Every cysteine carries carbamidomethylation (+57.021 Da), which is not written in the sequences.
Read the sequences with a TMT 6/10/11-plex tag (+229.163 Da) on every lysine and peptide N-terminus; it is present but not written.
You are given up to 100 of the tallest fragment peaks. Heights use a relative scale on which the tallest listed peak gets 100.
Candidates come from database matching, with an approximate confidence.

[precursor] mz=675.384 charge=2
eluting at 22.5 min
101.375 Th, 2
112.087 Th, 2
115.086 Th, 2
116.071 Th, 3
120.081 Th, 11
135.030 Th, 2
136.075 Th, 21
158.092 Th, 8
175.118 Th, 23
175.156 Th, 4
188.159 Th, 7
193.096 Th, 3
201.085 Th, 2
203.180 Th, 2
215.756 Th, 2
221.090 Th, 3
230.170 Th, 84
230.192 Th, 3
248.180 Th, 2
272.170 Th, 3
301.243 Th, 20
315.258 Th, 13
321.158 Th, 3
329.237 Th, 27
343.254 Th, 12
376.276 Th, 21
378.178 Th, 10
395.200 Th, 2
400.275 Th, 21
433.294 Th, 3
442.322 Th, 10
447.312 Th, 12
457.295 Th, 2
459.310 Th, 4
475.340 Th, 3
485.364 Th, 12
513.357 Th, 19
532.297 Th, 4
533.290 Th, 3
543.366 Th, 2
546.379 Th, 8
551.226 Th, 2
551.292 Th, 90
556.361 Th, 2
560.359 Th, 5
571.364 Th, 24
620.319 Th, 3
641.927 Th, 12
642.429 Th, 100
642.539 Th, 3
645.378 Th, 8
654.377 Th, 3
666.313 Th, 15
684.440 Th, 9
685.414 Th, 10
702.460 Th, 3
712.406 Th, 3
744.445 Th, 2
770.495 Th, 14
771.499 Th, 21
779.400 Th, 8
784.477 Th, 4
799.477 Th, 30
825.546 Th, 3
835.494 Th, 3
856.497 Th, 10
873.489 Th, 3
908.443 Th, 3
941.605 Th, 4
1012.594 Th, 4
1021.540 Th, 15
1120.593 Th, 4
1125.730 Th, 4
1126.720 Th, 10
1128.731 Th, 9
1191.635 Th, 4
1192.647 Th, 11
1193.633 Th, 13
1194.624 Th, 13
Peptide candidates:
* VLEIN[+0.9840]GVGYR, probability 99%
Explained intensity: 48%
Bonds covered: 9 of 9
Organism: Qipengyuania flava
Measured neutral mass: 1348.753 Da
Labelled peaks:
y1+ 175.12
y3+ 395.20
y5+ 551.29
y6+ 666.31
y7+ 779.40
y8+ 908.44
y9+ 1021.54
b1+ 329.24
b2+ 442.32
b3+ 571.36
b4+ 684.44
b5+ 799.48
b6+ 856.50
b8+ 1012.59
y1-NH3+ 158.09
y2-NH3+ 321.16
y3-NH3+ 378.18
a1+ 301.24
a3+ 543.37
imm R-NH3 112.09
imm Y 136.08
whole tag 230.17

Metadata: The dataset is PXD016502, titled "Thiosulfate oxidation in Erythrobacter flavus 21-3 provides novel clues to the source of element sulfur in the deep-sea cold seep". Sample source (organism): Qipengyuania flava. The study asks how the cold-seep bacterium Erythrobacter flavus 21-3, which lacks the Sox complex, oxidises thiosulfate and makes zero-valent sulfur. TMT proteomics compared cells grown in 2216E medium with or without 40 mM thiosulfate, harvested at 18 h and 36 h, in three biological replicates. Candidate genes were then tested with knockout mutants. Sample details: strain: 21-3; genome: CP032228; material: cells; genotype: wild type; medium: 2216E marine broth in artificial seawater. Proteolysis was carried out with trypsin. These are HCD spectra acquired on Q Exactive Plus.